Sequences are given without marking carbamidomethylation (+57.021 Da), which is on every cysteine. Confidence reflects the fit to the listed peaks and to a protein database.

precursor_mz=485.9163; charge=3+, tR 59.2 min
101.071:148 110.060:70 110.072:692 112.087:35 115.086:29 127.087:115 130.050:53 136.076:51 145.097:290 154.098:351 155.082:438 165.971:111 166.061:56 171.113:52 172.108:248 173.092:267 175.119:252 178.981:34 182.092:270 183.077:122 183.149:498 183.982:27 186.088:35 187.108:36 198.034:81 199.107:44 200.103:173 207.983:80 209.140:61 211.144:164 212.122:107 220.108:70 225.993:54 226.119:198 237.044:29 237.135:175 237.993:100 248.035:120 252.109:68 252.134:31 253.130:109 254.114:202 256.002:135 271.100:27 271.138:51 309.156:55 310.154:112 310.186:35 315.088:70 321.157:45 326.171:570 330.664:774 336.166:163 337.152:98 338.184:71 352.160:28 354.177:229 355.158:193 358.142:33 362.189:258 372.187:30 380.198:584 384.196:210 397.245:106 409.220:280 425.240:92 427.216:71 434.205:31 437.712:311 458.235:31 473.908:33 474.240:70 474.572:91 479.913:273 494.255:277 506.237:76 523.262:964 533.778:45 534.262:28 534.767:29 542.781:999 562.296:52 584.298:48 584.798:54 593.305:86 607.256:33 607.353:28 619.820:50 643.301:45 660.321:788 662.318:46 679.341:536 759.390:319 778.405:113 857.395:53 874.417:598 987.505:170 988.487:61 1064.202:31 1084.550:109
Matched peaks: 542.781 is y9^2, 523.262 is y4, 660.321 is y5, 330.664 is y5^2, 110.072 is imm. H, 874.417 is y7, 380.198 is y6^2, 326.171 is internal-PLD, 679.341 is b7-18, 183.149 is internal-PL-28, 155.082 is internal-AT-18, 759.390 is y6, 437.712 is y7^2, 145.097 is internal-AT-28, 409.220 is y3, 494.255 is y8^2, 479.913 is parent-18^3, 182.092 is b2-18, 173.092 is internal-AT, 175.119 is y1, 172.108 is a2, 354.177 is b4-18, 254.114 is b3-17, 355.158 is b4-17, 237.135 is internal-VH, 200.103 is b2, 987.505 is y8, 211.144 is internal-PL, 101.071 is a1, 183.077 is b2-17, 778.405 is b8-18, 253.130 is b3-18, 1084.550 is y9, 425.240 is internal-PLDV, 593.305 is y10^2, 506.237 is y4-17, 427.216 is internal-TPLD, 338.184 is y2, 252.109 is internal-HN, 209.140 is internal-VH-28, 584.798 is y10-18^2 isotope, 857.395 is y7-17, 171.113 is internal-TP-28, 562.296 is internal-PLDVH, 136.076 is imm. Y, 271.138 is b3, 619.820 is y11-18^2, 584.298 is y10-18^2, 643.301 is y5-17, 321.157 is y2-17, 533.778 is y9-18^2, 199.107 is internal-TP, 186.088 is internal-NA, 112.087 is imm. R-17, 458.235 is b9-18^2, 372.187 is b4, 534.767 is y9-17^2 isotope, 352.160 is internal-DVH, 534.262 is y9-17^2
Likeliest peptide: QAATPLDVHNAYR, 0.99
PTMs: none
Chemical formula: C63H98N20O20
Calculated mass: 1454.7266 Da
Precursor mass error: +0.3 ppm
Matched intensity: 79%
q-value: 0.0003
Protein: Uncharacterized protein (CHLRE_16g675188v5, A0A2K3CVT3)

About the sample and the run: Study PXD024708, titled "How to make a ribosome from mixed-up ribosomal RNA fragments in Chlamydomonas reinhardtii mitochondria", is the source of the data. The sample is from Chlamydomonas reinhardtii. Proteins were proteolysed with trypsin. Data were collected on Q Exactive.